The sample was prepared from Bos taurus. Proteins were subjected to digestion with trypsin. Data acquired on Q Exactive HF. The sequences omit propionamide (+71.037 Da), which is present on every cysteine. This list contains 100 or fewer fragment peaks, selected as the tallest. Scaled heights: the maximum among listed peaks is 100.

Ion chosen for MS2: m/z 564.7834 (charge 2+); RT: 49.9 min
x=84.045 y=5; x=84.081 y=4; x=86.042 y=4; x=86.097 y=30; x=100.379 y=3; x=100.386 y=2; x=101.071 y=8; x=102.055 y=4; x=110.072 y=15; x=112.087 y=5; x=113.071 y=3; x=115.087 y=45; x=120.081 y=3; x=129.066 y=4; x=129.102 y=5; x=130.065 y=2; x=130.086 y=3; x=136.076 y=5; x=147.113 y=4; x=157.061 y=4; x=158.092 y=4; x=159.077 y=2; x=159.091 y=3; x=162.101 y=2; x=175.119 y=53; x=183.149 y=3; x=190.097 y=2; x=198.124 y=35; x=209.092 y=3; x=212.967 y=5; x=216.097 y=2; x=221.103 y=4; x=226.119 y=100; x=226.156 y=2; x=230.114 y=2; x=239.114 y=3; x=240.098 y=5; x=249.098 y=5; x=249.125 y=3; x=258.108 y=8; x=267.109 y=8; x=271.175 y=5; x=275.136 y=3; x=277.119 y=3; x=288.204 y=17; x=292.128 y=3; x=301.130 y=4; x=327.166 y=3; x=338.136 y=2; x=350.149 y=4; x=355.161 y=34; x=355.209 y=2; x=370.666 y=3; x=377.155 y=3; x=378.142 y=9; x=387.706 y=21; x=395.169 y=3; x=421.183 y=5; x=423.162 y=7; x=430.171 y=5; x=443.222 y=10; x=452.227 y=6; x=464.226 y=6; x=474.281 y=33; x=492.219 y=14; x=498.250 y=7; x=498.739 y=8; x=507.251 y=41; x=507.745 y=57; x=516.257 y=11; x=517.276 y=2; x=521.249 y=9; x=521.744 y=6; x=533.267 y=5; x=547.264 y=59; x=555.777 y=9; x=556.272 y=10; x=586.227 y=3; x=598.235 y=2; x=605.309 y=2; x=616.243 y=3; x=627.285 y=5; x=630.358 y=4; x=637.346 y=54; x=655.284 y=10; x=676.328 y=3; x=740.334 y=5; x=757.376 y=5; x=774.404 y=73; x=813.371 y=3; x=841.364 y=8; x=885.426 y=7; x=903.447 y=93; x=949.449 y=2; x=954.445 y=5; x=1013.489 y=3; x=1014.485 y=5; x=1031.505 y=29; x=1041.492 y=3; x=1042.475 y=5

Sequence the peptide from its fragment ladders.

The neutral mass is 1127.552 Da for the 2+ precursor at m/z 564.7834.

Starting from water plus a proton (19.018), the y series reads from the C-terminus:
y1 175.119: +156.101 = R
y2 288.204: +113.085 = L/I
y3 474.281: +186.077 = W
y4 637.346: +163.065 = Y
y5 774.404: +137.058 = H
y6 903.447: +129.043 = E
y7 1031.505: +128.058 = Q
Between the last y ion and the whole peptide (MH+): 97.05 = P

b ladder from the N-terminus, baseline proton = 1.007:
b2 226.119: +225.112 = perhaps P + Q (order unknown)
b3 355.161: +129.042 = E
b4 492.219: +137.058 = H
b5 655.284: +163.065 = Y
b6 841.364: +186.080 = W
b7 954.445: +113.081 = L/I
From the last b ion to the whole peptide (MH+ - H2O): 156.10 = R

Result: PQEHYWLR, 1127.551 Da (calculated). Caveat: nothing in these steps tells L from I.

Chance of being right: 99%
Peak identities:
b2	226.119
y6	903.447
y5	774.404
y7-NH3++	507.745
y4	637.346
y1	175.119
y7-H2O++	507.251
a2	198.124
b3	355.161
y3	474.281
imm(L/I)	86.097
y7	1031.505
y5++	387.706
y2	288.204
imm(H)	110.072
b4	492.219
y7++	516.257
b5	655.284
precursor-NH3++	556.272
y6-H2O++	443.222
precursor-H2O++	555.777
internal QE	258.108
internal EH	267.109
imm(Q)	101.071
b6	841.364
a4	464.226
y6++	452.227
internal EHY	430.171
imm(R-NH3)	112.087
internal QE-H2O	240.098
imm(Y)	136.076
imm(E-H2O)	84.045
b7	954.445
internal EH-H2O	249.098
y7-NH3	1014.485
y2-NH3	271.175
a5	627.285
y5-NH3	757.376
b6++	421.183
internal HY	301.130
internal YW	350.149
y1-NH3	158.092
imm(E)	102.055
a3	327.166
internal EH-CO	239.114
internal QEH	395.169
a6	813.371
internal QEH-H2O	377.155
imm(W)	159.091
b2-NH3	209.092
y7-H2O	1013.489
b3-NH3	338.136
internal QE-CO	230.114